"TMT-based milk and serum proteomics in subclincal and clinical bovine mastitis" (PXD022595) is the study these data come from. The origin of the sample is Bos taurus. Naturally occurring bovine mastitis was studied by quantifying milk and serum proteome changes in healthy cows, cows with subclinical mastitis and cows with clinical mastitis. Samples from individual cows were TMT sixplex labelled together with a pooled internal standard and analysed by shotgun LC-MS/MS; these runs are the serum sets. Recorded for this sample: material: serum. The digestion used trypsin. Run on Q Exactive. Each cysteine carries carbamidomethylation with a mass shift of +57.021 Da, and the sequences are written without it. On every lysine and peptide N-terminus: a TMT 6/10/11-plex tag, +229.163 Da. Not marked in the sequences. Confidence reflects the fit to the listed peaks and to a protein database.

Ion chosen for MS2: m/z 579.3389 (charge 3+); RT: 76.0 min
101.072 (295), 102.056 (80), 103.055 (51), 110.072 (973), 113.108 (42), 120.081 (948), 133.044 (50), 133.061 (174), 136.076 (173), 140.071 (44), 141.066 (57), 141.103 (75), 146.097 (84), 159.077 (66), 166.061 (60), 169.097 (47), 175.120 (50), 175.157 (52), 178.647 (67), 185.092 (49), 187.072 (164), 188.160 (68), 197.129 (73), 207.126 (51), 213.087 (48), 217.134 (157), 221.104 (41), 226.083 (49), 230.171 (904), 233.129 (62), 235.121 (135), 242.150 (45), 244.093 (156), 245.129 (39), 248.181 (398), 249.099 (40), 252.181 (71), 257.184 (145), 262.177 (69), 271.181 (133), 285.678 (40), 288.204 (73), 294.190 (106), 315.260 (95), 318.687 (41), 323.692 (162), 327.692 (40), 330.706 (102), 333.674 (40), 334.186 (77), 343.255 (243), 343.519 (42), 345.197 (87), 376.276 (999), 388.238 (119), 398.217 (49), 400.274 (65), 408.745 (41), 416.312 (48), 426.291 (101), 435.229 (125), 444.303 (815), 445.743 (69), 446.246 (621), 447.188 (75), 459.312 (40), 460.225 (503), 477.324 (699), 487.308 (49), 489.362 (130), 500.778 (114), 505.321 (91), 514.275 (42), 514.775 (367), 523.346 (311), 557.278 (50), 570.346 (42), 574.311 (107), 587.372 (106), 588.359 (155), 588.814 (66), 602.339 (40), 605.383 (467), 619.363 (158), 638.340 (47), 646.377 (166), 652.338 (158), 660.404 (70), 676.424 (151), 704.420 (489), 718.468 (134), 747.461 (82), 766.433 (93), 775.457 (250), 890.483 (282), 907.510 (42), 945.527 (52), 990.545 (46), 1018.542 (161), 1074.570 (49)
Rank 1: LTPYADQLQTK - almost certain
Mods: only the fixed ones
Matched intensity: 44%
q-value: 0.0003
Protein: Apolipoprotein A-IV (APOA4, Q32PJ2)
Residues: 201-211
Observed mass: 1734.995 Da
Order not shown by the fragments: P3-Y4
Peak assignments:
y1: 376.276
y2: 477.324
y3: 605.383
y4: 718.468
b1: 343.255
b2: 444.303
b4: 704.420
b5: 775.457
b6: 890.483
b7: 1018.542
y2-H2O: 459.312
y3-H2O: 587.372
y3-NH3: 588.359
y3-H2O^2+: 294.190
y9-NH3^2+: 638.340
b2-H2O: 426.291
b3-H2O: 523.346
a1: 315.260
a2: 416.312
a4: 676.424
a5: 747.461
a7: 990.545
int. PYAD: 447.188
immonium Q: 101.072
immonium Y: 136.076
whole tag: 230.171